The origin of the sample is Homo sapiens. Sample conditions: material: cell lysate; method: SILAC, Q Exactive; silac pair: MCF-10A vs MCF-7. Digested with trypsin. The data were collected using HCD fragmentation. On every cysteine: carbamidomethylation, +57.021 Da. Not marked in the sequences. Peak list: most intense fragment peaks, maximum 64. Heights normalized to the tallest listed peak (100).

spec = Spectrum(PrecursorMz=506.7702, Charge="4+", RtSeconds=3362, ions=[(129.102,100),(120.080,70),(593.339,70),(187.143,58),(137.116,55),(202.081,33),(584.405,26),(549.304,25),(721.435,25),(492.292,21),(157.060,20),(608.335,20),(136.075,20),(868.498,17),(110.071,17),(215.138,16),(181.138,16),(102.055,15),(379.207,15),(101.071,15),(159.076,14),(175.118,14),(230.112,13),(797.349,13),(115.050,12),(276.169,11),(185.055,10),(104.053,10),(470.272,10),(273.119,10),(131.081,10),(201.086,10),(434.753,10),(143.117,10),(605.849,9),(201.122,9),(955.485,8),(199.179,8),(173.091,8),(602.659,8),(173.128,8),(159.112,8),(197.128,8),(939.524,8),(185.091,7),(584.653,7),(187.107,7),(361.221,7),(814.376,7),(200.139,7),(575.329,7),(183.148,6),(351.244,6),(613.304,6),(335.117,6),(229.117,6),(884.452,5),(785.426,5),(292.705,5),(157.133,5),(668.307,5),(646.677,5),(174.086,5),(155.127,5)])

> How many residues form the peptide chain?
Length: 18 residues.

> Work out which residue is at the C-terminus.
Arginine, written R.

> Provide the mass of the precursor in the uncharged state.
2023.052 Da, which is the difference m/z − 1.00728 multiplied by 4.

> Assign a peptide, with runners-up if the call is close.
* SNAQRQEISAAFKTLFGR (very high, 99%)

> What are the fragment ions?
  101.071 immonium Q
  102.055 immonium E
  120.080 immonium F
  131.081 int(SA-CO)
  159.076 int(SA)
  173.128 int(IS-CO)
  174.086 a(2)
  175.118 y(1)
  185.055 b(2)-NH3
  187.143 int(TL-CO)
  197.128 int(TL-H2O)
  201.122 int(IS)
  202.081 b(2)
  215.138 int(TL)
  230.112 int(SAA)
  273.119 b(3)
  276.169 int(FK)
  361.221 y(6)++
  379.207 y(3)
  434.753 y(7)++
  470.272 y(8)++
  492.292 y(4)
  549.304 y(10)++
  575.329 y(5)-H2O
  584.653 y(15)+++
  593.339 y(5)
  605.849 y(11)++
  608.335 y(16)+++
  668.307 b(6)-NH3
  721.435 y(6)
  797.349 b(7)-NH3
  814.376 b(7)
  868.498 y(7)